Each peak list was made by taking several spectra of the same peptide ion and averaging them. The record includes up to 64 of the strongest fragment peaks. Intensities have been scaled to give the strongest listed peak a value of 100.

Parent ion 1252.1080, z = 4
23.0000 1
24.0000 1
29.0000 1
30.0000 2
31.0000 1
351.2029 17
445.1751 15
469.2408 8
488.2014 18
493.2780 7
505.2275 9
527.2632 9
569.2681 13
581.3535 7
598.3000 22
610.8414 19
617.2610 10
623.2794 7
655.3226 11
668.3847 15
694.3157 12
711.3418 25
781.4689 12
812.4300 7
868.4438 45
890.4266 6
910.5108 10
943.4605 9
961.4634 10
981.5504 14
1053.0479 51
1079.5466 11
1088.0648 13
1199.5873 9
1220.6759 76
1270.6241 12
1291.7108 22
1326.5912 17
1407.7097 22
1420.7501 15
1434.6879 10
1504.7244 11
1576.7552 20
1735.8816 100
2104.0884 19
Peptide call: AAPAASFPVMQQAYAAPMMQQPAQSN[Deamidated]AAAPATVPSMEAPAAAEISGHIVR
Est. probability: 85%
Other candidates: none close
Modified residues: deamidation on N26; Chemical formula: C217H342N60O68S4; Theoretical neutral mass: 5004.4031 Da; Matched intensity: 65%; Source protein: Biotin carboxyl carrier protein of acetyl-CoA carboxylase (accB, P0ABD8); Position in protein: 35-84
Annotated peaks: 445.1751 -> PSME internal | 469.2408 -> b(6) | 488.2014 -> PMMQ internal | 581.3535 -> y(5) | 598.3000 -> b(7)-H2O | 610.8414 -> y(12)^2 | 655.3226 -> PVMQQA internal | 668.3847 -> y(6) | 781.4689 -> y(7) | 812.4300 -> b(9) | 868.4438 -> y(17)^2 | 910.5108 -> y(8) | 981.5504 -> y(9) | 1079.5466 -> y(22)-NH3^2 | 1088.0648 -> y(22)^2 | 1199.5873 -> b(12) | 1220.6759 -> y(12) | 1270.6241 -> b(13) | 1291.7108 -> y(13) | 1420.7501 -> y(14) | 1504.7244 -> b(15) | 1735.8816 -> y(17) | 2104.0884 -> y(21)

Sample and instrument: The sample was taken from Escherichia coli. Fragmentation: HCD.